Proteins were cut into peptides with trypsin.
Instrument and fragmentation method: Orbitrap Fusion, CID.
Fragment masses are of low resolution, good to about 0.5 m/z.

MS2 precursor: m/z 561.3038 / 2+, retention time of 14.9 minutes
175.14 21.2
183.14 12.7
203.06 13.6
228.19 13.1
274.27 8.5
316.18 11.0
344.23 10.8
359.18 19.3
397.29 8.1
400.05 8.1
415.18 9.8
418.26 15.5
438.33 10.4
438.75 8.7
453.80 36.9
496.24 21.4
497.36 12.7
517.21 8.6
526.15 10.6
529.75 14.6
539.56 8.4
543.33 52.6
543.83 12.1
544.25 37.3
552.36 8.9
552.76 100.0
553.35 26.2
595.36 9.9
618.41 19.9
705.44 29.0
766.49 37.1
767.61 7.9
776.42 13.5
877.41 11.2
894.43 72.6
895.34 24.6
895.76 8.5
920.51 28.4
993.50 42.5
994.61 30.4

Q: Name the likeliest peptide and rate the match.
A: KVQGNVTYGR (near certain, 99%)

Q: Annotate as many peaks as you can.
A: y1 at 175.14 | y4 at 496.24 | y5 at 595.36 | y7 at 766.49 | y8 at 894.43 | y9 at 993.50 | b2 at 228.19 | y8-NH3 at 877.41 | prec-H2O++ at 552.36 | y7 isotope at 767.61 | y8 isotope at 895.34 | y9 isotope at 994.61